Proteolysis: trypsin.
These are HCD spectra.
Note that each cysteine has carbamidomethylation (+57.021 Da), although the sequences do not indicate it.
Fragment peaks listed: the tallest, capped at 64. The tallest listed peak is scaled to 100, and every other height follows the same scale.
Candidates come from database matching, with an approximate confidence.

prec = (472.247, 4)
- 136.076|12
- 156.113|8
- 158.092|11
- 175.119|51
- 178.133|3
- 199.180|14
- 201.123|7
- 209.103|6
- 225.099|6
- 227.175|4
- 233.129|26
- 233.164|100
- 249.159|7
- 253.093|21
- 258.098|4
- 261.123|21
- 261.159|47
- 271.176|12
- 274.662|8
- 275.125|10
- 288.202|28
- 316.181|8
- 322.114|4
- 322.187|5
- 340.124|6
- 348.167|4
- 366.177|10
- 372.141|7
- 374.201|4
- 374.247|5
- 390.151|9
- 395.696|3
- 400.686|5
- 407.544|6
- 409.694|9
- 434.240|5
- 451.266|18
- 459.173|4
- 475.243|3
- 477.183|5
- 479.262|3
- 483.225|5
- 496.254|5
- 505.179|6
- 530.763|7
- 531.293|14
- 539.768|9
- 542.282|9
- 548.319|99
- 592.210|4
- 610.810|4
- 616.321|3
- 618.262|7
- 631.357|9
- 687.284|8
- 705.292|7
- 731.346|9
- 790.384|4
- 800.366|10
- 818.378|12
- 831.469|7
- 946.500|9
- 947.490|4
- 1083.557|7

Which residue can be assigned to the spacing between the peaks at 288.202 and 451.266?
Observed 163.064, residue mass 163.063, matched to tyrosine (Y).

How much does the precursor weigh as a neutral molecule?
1884.959 Da, found by subtracting 1.00728 from the m/z and multiplying the difference by 4.

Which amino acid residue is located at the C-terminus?
That is arginine (R).

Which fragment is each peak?
136.076 imm Y
158.092 y1-NH3
175.119 y1
199.180 LL-CO internal
201.123 SI internal
225.099 DH-CO internal
227.175 LL internal
233.129 PY-CO internal
233.164 a2
253.093 DH internal
261.123 PY internal
261.159 b2
271.176 y2-NH3
274.662 y4 2+
275.125 HH internal
288.202 y2
322.114 HDS-H2O internal
340.124 HDS internal
366.177 LDH internal
374.247 b3
390.151 DHH internal
434.240 y3-NH3
451.266 y3
477.183 HHDS internal
479.262 LLDH internal
496.254 b8 2+
505.179 DHHD internal
530.763 b9-H2O 2+
531.293 y4-NH3
539.768 b9 2+
548.319 y4
631.357 y5-CH4SO
831.469 y7-CH4SO
946.500 y8-CH4SO
1083.557 y9-CH4SO

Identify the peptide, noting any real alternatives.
{"LFLLDHHDSIM[Oxidation]PYLR": "95%"}

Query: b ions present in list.
b2, b3, b8 and b9.

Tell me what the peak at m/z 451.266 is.
The signal at m/z 451.266 is annotated y3: the last 3 residues (YLR), charge 1+.

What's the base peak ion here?
That peak, m/z 233.164, is a2: the first 2 residues (LF), charge 1+, minus CO.

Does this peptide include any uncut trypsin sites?
Zero missed sites.